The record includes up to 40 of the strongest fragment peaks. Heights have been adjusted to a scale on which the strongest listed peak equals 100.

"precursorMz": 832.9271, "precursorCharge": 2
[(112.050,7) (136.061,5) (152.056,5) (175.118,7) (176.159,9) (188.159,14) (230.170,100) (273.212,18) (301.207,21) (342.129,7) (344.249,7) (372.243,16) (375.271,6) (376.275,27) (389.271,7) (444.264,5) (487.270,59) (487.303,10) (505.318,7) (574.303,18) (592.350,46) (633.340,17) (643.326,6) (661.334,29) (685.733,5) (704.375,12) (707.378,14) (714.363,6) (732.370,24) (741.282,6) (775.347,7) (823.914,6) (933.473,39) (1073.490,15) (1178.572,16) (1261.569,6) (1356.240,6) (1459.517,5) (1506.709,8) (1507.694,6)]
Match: (+229.16)-AADSSAPEDSEK(+229.16)
Probability correct: 90%
Mods: a TMT 6/10/11-plex tag on the N-terminus and a TMT 6/10/11-plex tag on K12
Molecular formula: C63[13C]8H115N15[15N]2O28
Calculated monoisotopic mass: 1663.8307 Da
Share of listed intensity explained: 82%
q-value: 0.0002
Order not shown by the fragments: P7-E8
Labelled peaks:
230.17	cleaved tag
273.21	a1
301.21	b1
342.13	int PED
344.25	a2
372.24	b2
376.28	y1
487.27	b3
487.30	y2-H2O
505.32	y2
574.30	b4
592.35	y3
633.34	a5
643.33	b5-H2O
661.33	b5
704.38	a6
707.38	y4
714.36	b6-H2O
732.37	b6
823.91	parent-H2O²⁺
933.47	y6
1073.49	b9
1178.57	y9

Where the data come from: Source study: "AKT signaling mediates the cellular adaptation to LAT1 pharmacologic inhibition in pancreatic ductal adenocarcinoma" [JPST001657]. The biological source of the sample is Homo sapiens. Recorded for this sample: strain: MIA PaCa-2; material: cells. The protease used was trypsin. The measurements were made on Q Exactive.